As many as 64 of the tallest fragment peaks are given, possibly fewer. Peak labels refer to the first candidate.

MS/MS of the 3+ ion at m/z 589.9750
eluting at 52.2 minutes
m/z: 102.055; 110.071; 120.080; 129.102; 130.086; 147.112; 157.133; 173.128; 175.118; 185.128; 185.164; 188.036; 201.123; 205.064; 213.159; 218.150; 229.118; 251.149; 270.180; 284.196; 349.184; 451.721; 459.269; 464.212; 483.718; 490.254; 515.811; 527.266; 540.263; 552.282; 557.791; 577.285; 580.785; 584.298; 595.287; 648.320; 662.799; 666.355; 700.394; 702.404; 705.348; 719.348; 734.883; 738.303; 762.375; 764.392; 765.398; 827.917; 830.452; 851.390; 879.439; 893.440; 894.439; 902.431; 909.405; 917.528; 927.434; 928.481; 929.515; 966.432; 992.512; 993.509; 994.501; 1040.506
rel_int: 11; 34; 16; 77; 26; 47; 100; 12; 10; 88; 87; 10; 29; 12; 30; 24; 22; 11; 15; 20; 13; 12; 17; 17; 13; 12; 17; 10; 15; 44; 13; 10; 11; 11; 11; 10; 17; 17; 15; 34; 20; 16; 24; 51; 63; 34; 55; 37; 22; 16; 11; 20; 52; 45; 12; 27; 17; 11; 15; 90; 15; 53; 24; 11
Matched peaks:
147.112	y1 +K
218.150	y2 +A
702.404	y6
917.528	y8 +SK
459.269	y8++
515.811	y9++ +I
666.355	y12++ +DAD
734.883	y13++ +H
827.917	y15++ +GE
552.282	y15+++
738.303	b7
851.390	b8 +I
662.799	b12++
719.348	b13++ +I
129.102	y1-H2O
130.086	y1-NH3
201.123	y2-NH3
584.298	p-NH3+++
102.055	imm. E
110.071	imm. H
Plausible peptides:
1. IGEHDADISKEEILAK, 99%
Elemental formula: C76H126N20O28
Theoretical neutral mass: 1766.9050 Da
Backbone bonds with an ion: 10 of 15
From protein: Phosphoribosylaminoimidazole-succinocarboxamide synthase (purC, A0A139LFQ4)
Protein positions: 163-178
Neutral mass: 1766.903 Da
Stretches of unproven order: G2-E3, D5-D7, S9-K10

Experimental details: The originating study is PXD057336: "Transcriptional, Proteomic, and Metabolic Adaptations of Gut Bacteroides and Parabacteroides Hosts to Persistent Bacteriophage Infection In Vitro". The proteins had been digested by trypsin. These are HCD spectra acquired on Orbitrap Exploris 480.